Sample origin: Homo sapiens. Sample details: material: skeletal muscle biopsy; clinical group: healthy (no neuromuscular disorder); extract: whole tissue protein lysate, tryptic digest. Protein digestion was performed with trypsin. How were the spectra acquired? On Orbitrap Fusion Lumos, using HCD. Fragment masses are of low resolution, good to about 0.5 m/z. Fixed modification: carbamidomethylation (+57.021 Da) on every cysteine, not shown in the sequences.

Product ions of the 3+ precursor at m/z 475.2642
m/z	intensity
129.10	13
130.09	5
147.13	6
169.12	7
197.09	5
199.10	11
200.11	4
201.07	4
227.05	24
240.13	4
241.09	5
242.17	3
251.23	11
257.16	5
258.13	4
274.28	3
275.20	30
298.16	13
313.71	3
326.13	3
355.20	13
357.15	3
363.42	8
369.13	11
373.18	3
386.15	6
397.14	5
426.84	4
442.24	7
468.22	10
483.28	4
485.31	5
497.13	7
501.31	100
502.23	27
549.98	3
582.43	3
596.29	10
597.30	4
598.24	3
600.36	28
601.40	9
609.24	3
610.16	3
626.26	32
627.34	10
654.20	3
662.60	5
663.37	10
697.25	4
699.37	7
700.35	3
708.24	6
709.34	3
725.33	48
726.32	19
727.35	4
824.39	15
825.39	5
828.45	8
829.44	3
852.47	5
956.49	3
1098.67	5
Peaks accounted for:
147.13  y1 +K
275.20  y2 +K
501.31  y4 +PE
251.23  y4++
600.36  y5 +V
699.37  y6 +V
828.45  y7 +E
956.49  y8 +Q
1098.67  y10 +AA
549.98  y10++
197.09  b2 +VP
326.13  b3 +E
397.14  b4 +A
199.10  b4++
468.22  b5 +A
596.29  b6 +Q
725.33  b7 +E
824.39  b8 +V
129.10  y1-H2O
257.16  y2-H2O
483.28  y4-H2O
582.43  y5-H2O
169.12  a2
298.16  a3
369.13  a4
502.23  y4 isotope
597.30  b6 isotope
601.40  y5 isotope
700.35  y6 isotope
726.32  b7 isotope
825.39  b8 isotope
829.44  y7 isotope
Proposed peptide: VPEAAQEVVPEKK (confident, 99%)
Modifications: none
Chemical formula: C63H106N16O21
Theoretical neutral mass: 1422.7718 Da
Precursor error: -0.8 ppm
Matched intensity: 68%
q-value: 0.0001
Protein match: Isoform 12 of Titin (TTN, Q8WZ42-12)
Measured neutral mass: 1422.771 Da
Order taken from the database: V1-P2, P10-E11